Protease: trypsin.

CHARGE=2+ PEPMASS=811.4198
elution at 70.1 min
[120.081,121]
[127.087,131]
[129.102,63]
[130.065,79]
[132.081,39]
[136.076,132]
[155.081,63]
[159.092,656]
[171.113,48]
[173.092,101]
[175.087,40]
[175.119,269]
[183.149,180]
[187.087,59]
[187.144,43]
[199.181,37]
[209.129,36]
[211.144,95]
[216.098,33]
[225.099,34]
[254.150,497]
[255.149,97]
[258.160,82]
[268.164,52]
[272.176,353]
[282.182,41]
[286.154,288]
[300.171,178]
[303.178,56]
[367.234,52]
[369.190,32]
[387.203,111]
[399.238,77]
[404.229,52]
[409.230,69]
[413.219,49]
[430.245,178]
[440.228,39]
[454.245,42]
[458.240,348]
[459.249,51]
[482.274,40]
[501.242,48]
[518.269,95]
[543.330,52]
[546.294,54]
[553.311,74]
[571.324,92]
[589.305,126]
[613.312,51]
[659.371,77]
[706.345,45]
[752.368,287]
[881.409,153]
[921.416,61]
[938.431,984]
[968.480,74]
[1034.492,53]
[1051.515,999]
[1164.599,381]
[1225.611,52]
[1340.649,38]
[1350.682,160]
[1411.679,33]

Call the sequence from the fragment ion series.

From precursor m/z 811.4198 and charge 2+, the neutral mass comes to 1620.825 Da.

We read the y series from the C-terminus, starting from water plus a proton (19.018):
y1 175.119: +156.101 = R
y2 303.178: +128.059 = Q
y3 404.229: +101.051 = T
y4 518.269: +114.040 = N
y5 589.305: +71.036 = A
y6 752.368: +163.063 = Y
y7 881.409: +129.041 = E
y8 938.431: +57.022 = G
y9 1051.515: +113.084 = L/I
y10 1164.599: +113.084 = L/I
y11 1350.682: +186.083 = W
Step from the final y ion to the whole peptide (MH+): 271.15 = a stretch of undetermined residues

b series (read from the N-terminus; start 1.007, a proton):
b2 173.092: +172.085 = a gap that may be A + T (this step gives no order)
b4 458.240: +285.148 = a gap that may be E + R, or V + W (this step gives no order)
b5 571.324: +113.084 = L/I

Joining the ladders at b 173.092 and y 1350.682: 99.07 = V

Partial sequence: {172.085}VWLLGEYANTQR. I and L are not distinguished.

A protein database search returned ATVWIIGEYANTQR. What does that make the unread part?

- AT: calculated 172.085, observed 172.085
Calculated mass 1620.826 Da; observed 1620.825 Da.

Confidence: 99%
Annotation: 136.08 -> immonium Y, 155.08 -> b2-18, 159.09 -> immonium W, 171.11 -> int IG, 173.09 -> b2, 175.12 -> y1, 216.10 -> int NT, 254.15 -> b3-18, 272.18 -> int WI-28, 286.15 -> y2-17, 300.17 -> int WI, 303.18 -> y2, 387.20 -> y3-17, 399.24 -> int VWI, 404.23 -> y3, 430.25 -> a4, 440.23 -> b4-18, 458.24 -> b4, 501.24 -> y4-17, 518.27 -> y4, 543.33 -> a5, 553.31 -> b5-18, 571.32 -> b5, 589.31 -> y5, 752.37 -> y6, 881.41 -> y7, 938.43 -> y8, 1034.49 -> y9-17, 1051.52 -> y9, 1164.60 -> y10, 1350.68 -> y11